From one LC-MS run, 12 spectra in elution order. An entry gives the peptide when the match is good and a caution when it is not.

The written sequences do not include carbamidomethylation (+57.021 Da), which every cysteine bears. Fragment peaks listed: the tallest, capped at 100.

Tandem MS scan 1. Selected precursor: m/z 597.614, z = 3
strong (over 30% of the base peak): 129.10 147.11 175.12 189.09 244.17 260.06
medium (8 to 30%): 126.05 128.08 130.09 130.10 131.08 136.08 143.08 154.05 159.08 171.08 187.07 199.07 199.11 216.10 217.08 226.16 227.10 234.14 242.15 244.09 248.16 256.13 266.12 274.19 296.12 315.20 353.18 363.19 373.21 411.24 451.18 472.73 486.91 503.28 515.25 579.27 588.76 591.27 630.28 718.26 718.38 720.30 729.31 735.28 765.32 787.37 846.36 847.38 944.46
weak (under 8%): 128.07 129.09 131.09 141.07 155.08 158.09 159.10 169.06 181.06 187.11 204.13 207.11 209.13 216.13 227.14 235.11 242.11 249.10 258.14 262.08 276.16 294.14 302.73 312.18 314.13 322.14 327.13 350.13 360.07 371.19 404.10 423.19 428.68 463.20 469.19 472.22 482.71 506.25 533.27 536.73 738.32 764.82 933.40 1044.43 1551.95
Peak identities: 244.17 = y2, 129.10 = y1-H2O, 147.11 = y1, 189.09 = a2, 846.36 = b7, 226.16 = y2-H2O, 217.08 = b2, 130.09 = y1-NH3, 503.28 = y5, 729.31 = b13-H2O^2, 718.26 = b6, 630.28 = int PESQST, 472.73 = y9^2, 486.91 = y13^3, 718.38 = y7, 787.37 = y14^2, 315.20 = y3, 765.32 = b14-NH3^2, 199.07 = b2-H2O, 944.46 = y9, 591.27 = p-H2O^3, 296.12 = int PES-H2O, 314.13 = int PES, 227.14 = y2-NH3, 764.82 = b14-H2O^2, 463.20 = b8-H2O^2, 738.32 = b13^2, 472.22 = b8^2, 536.73 = b9^2
Top hit: SEDDRDKPESQSTAPK selected as M+1
Confidence: firm

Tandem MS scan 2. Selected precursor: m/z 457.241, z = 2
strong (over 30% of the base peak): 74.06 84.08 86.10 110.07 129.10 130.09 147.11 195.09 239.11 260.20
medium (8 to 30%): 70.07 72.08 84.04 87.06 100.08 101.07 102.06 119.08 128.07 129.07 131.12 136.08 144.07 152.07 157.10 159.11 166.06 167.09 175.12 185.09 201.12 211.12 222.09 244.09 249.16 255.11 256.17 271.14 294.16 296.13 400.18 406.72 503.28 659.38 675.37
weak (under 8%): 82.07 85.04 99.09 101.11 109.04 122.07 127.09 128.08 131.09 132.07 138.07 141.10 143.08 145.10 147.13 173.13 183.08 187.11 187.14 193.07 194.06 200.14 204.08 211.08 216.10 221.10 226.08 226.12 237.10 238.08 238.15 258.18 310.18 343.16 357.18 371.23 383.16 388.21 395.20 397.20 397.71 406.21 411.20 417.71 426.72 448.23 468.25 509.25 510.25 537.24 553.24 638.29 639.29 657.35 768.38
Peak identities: none made
Top hit: no reliable match

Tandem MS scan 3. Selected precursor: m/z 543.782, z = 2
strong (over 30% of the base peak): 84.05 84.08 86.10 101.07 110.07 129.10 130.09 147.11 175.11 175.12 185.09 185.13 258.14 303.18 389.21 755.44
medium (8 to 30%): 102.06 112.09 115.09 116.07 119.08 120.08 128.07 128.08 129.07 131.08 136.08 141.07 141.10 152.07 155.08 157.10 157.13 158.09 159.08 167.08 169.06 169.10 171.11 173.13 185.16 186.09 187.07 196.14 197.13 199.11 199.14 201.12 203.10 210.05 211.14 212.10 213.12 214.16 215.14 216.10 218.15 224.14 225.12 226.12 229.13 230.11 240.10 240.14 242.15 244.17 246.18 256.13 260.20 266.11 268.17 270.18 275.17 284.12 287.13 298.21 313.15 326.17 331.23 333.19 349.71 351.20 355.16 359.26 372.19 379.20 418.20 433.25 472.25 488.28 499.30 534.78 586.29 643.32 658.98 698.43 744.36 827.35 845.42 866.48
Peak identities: 86.10 = Imm-L/I, 101.07 = a1, 175.12 = y1, 303.18 = y3, 84.05 = Imm-Q-NH3, 214.16 = a2, 643.32 = y7, 845.42 = y9, 158.09 = y1-NH3, 744.36 = y8, 418.20 = y4, 224.14 = b2-H2O, 586.29 = y6, 242.15 = b2, 534.78 = p-H2O^2, 225.12 = b2-NH3, 112.09 = Imm-R-NH3, 226.12 = int GPA, 256.13 = int TGP, 284.12 = int PAN(+0.98), 326.17 = b3-NH3, 229.13 = y2-NH3
Top hit: QLTTGPAN(+0.98)GAR
Confidence: firm

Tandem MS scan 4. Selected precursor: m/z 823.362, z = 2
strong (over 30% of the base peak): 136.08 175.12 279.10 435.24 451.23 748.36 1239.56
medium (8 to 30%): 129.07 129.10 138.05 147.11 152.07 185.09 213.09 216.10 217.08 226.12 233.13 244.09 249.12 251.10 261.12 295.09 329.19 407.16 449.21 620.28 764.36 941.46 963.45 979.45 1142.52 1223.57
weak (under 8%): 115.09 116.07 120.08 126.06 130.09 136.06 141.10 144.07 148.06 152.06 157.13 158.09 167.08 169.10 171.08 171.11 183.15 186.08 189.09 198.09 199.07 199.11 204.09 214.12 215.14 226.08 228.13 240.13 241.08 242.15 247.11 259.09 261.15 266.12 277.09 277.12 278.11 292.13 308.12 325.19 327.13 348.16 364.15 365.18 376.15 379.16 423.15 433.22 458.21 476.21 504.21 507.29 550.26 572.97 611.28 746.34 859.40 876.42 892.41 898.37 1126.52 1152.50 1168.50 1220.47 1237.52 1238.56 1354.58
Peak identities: 136.08 = Imm-Y, 435.24 = y3, 748.36 = y6, 1239.56 = y10, 175.12 = y1, 963.45 = y8, 129.07 = b2, 407.16 = b4, 620.28 = y10^2, 292.13 = b3, 876.42 = y7, 611.28 = y10-H2O^2, 476.21 = int YSQP, 1354.58 = y11, 376.15 = int DPY, 158.09 = y1-NH3, 379.16 = a4, 364.15 = int P(+15.99)YS, 550.26 = y4, 1126.52 = y9, 859.40 = y7-NH3, 898.37 = b8
Top hit: GAYDP(+15.99)YSQPTDPYR
Confidence: tentative

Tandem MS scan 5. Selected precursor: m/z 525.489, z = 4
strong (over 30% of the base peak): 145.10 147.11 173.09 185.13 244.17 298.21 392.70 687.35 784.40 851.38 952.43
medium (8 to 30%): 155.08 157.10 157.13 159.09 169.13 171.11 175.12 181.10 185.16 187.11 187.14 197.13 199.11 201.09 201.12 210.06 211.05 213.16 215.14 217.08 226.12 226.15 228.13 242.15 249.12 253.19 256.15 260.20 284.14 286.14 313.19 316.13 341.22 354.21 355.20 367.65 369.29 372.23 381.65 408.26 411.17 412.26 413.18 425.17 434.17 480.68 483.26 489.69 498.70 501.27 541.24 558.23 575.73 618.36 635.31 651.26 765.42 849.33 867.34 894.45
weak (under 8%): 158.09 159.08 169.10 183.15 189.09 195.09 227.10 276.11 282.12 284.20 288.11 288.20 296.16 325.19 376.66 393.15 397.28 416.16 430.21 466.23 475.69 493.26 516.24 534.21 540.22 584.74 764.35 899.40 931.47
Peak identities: 145.10 = a2, 244.17 = y2, 173.09 = b2, 784.40 = y6, 147.11 = y1, 392.70 = y6^2, 687.35 = y5, 541.24 = int PWEQ, 501.27 = y4, 355.20 = y3-NH3, 159.09 = Imm-W, 413.18 = int PWE, 354.21 = y3-H2O, 155.08 = b2-H2O, 226.15 = y2-H2O, 575.73 = b11-H2O^2, 372.23 = y3, 483.26 = y4-H2O, 584.74 = b11^2, 899.40 = y15^2, 931.47 = y7, 282.12 = int GHS
Top hit: TAEN(+0.98)GHFGHSEFPWEQPK
Confidence: good

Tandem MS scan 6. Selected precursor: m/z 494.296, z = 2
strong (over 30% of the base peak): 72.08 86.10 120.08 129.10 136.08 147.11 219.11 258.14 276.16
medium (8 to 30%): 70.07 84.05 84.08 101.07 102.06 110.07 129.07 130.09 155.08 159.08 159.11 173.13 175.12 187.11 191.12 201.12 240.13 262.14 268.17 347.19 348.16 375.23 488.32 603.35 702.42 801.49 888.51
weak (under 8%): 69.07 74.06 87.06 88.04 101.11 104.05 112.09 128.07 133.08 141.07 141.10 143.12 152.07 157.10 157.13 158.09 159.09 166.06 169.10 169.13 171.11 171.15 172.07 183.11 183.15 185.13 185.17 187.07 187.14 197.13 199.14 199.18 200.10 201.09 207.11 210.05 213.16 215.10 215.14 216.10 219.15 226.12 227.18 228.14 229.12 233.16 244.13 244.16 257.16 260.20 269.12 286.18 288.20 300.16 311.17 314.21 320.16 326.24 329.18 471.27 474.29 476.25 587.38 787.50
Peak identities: 86.10 = Imm-L/I, 72.08 = Imm-V, 147.11 = y1, 129.10 = y1-H2O, 84.08 = Imm-K-NH3, 130.09 = y1-NH3, 129.07 = b2, 262.14 = y2, 375.23 = y3, 101.07 = a2, 587.38 = y5, 314.21 = int SLL, 474.29 = y4, 216.10 = int GAS, 200.10 = b3, 329.18 = int GASL, 88.04 = Imm-D, 269.12 = b4-H2O, 787.50 = y7, 101.11 = Imm-K, 244.13 = y2-H2O, 326.24 = int LLV
Top hit: AGASLLVLDK selected as M+1
Confidence: good

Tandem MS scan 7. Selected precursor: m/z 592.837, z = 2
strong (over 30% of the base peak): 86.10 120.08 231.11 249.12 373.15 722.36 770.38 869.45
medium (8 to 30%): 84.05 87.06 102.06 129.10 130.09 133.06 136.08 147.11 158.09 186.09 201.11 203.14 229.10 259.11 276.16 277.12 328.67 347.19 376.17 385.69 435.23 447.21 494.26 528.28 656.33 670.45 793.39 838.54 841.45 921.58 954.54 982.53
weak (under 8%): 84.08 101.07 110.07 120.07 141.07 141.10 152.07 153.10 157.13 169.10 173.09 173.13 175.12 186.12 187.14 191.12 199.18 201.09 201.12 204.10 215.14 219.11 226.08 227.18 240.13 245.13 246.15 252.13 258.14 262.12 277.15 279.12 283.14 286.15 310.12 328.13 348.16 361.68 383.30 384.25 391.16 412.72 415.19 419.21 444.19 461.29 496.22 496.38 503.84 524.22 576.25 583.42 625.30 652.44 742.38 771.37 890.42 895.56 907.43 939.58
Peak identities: 86.10 = Imm-L/I, 770.38 = b6, 869.45 = b7, 982.53 = b8, 87.06 = Imm-N, 841.45 = a7, 954.54 = a8, 203.14 = y2, 385.69 = b6^2, 656.33 = b5, 84.05 = Imm-E-H2O, 102.06 = Imm-E, 435.23 = b7^2, 528.28 = b4, 328.67 = b5^2, 101.07 = Imm-Q, 415.19 = b3, 286.15 = b2, 742.38 = a6
Top hit: REELQNVIIA
Confidence: firm

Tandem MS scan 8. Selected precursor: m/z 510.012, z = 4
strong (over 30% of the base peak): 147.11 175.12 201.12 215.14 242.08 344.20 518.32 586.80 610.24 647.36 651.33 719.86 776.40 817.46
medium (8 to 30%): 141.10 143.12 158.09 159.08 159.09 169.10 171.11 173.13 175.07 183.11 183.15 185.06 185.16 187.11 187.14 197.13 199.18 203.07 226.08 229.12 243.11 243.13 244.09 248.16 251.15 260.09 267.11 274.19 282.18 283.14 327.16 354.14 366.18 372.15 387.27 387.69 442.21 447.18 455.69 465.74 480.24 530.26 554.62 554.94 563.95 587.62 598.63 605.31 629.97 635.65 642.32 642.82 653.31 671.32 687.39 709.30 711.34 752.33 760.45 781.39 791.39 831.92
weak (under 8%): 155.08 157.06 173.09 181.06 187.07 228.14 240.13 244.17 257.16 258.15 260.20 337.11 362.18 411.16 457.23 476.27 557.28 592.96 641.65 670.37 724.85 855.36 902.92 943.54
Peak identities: 719.86 = y11^2, 215.14 = a2, 651.33 = y10^2, 175.12 = y1, 344.20 = y5^2, 776.40 = y12^2, 586.80 = y9^2, 480.24 = y11^3, 243.13 = b2, 642.32 = y10-H2O^2, 354.14 = int ENQ-H2O, 711.34 = y11-NH3^2, 642.82 = y10-NH3^2, 465.74 = y7^2, 598.63 = y14^3, 372.15 = int ENQ, 530.26 = y8^2, 687.39 = y5, 158.09 = y1-NH3, 831.92 = y13-NH3^2, 641.65 = y15^3, 557.28 = y4-NH3
Top hit: LENQLHELEQDLNRER selected as M+1
Confidence: firm

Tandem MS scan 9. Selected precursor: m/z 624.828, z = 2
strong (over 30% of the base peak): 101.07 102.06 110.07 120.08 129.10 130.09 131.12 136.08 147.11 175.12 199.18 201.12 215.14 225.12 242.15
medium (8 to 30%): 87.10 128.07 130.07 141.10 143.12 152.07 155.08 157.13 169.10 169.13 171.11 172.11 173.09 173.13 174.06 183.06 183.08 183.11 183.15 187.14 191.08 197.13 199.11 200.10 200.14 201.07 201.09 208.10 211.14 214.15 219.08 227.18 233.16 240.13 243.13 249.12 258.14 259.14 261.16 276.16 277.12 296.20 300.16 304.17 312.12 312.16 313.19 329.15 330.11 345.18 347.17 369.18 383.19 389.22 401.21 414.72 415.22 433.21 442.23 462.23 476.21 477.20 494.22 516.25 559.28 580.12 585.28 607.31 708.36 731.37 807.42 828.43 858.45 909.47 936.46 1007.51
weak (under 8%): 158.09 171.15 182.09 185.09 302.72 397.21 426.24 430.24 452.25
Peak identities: 242.15 = b2, 147.11 = y1, 129.10 = y1-H2O, 102.06 = Imm-E, 225.12 = b2-NH3, 101.07 = Imm-Q, 130.09 = y1-NH3, 313.19 = b3, 276.16 = y2, 494.22 = y3, 258.14 = y2-H2O, 1007.51 = y8, 300.16 = int AEV, 708.36 = y5, 401.21 = int AEVT, 607.31 = y4, 476.21 = y3-H2O, 559.28 = y9-H2O^2, 477.20 = y3-NH3, 329.15 = int QAE, 807.42 = y6, 433.21 = int TLW(+31.99), 214.15 = a2, 936.46 = y7, 442.23 = b4
Top hit: IQAEVTLW(+31.99)EK
Confidence: good

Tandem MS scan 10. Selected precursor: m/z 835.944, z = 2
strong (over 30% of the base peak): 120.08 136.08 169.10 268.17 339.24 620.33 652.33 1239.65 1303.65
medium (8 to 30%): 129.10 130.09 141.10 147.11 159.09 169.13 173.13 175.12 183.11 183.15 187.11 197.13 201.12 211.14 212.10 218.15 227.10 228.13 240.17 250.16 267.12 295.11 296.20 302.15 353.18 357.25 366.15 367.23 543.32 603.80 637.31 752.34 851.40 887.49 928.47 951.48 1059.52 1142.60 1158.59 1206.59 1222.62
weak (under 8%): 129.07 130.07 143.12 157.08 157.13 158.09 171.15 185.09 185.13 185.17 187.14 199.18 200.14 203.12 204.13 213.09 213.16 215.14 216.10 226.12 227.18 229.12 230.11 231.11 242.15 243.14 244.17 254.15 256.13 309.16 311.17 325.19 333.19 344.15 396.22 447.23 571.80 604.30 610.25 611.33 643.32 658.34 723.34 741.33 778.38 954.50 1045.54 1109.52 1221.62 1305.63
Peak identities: 268.17 = b3, 652.33 = y12^2, 1239.65 = y12-CH4SO, 620.33 = y12-CH4SO^2, 169.10 = b2, 1303.65 = y12, 339.24 = a4, 120.08 = Imm-F, 367.23 = b4, 175.12 = y1, 296.20 = int PVV, 951.48 = y8, 603.80 = y11^2, 250.16 = b3-H2O, 366.15 = int AFM(+15.99), 1206.59 = y11, 141.10 = a2, 240.17 = a3, 353.18 = int PPGT, 256.13 = int PGT, 1045.54 = y10-CH4SO, 571.80 = y11-CH4SO^2, 158.09 = y1-NH3, 643.32 = y12-H2O^2, 741.33 = y6
Top hit: APVVPPGTPISNAFM(+15.99)R selected as M+1
Confidence: good

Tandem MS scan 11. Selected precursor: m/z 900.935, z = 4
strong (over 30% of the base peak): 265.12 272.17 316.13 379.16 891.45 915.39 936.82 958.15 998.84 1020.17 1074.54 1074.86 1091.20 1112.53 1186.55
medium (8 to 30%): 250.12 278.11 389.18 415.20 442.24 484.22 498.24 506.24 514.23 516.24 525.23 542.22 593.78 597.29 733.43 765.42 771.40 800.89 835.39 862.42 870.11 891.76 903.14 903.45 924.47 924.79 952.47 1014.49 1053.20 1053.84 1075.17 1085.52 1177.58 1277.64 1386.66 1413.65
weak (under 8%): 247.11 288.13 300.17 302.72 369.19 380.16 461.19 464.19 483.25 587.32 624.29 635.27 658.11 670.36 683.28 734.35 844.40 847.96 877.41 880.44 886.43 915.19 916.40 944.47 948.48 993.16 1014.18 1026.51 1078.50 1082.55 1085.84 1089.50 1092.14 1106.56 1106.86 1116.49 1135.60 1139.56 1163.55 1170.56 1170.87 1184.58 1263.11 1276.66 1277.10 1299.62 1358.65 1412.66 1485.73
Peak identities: 265.12 = b2, 379.16 = b3, 1074.86 = y27^3, 506.24 = y4, 924.79 = y24^3, 891.76 = y23^3, 542.22 = b4, 514.23 = a4, 765.42 = y13^2, 835.39 = y7, 442.24 = y4-CH4SO, 733.43 = y13-CH4SO^2, 1386.66 = y24^2, 771.40 = y7-CH4SO, 948.48 = y8, 734.35 = y6, 1163.55 = y20-NH3^2, 247.11 = b2-H2O, 1263.11 = b21^2, 944.47 = y16^2
Top hit: TYNYWTVSSRPENN(+0.98)ENDRVVVQLTVEPM(+15.99)SR
Confidence: speculative
Runners-up: TYNYWTVSSRPEN(+0.98)NENDRVVVQLTVEPM(+15.99)SR - speculative; TYNYWTVSSRPENNENDRVVVQLTVEPM(+15.99)SR selected as M+1 - speculative; TYNYWTVSSRPENNEN(+0.98)DRVVVQLTVEPM(+15.99)SR - speculative

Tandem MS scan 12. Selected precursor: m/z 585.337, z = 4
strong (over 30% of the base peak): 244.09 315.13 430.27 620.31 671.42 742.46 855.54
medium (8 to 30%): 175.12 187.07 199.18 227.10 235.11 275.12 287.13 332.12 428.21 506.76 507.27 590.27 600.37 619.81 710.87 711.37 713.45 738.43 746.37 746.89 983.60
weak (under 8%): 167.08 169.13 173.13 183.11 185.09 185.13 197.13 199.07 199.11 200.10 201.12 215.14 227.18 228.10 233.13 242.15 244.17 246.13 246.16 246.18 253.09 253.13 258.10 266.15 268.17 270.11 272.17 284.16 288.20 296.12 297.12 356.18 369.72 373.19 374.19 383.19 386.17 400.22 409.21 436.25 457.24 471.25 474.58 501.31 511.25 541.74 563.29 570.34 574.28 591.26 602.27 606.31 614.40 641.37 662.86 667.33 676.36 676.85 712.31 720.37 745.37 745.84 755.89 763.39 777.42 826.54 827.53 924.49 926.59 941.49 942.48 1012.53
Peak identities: 430.27 = y4, 620.31 = b11^2 isotope, 600.37 = y6, 711.37 = b13-H2O^2 isotope, 507.27 = b9^2 isotope, 619.81 = b11^2, 506.76 = b9^2, 713.45 = y7, 710.87 = b13-H2O^2, 275.12 = b2, 746.37 = b6 isotope, 471.25 = b8^2, 745.37 = b6, 1012.53 = b9, 511.25 = b4, 374.19 = b3, 676.85 = b12^2 isotope, 246.18 = y2, 356.18 = b3-H2O, 676.36 = b12^2, 373.19 = b6^2, 942.48 = b8 isotope, 941.49 = b8, 826.54 = y8
Top hit: HHVHPHPVAPELSALIGLPSVK selected as M+3
Confidence: firm

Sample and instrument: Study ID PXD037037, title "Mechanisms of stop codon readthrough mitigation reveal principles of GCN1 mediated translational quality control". The study's record names Caenorhabditis elegans and Homo sapiens. Digestion protease: trypsin. The mass spectrometer used was Q Exactive HF, with HCD as the fragmentation method.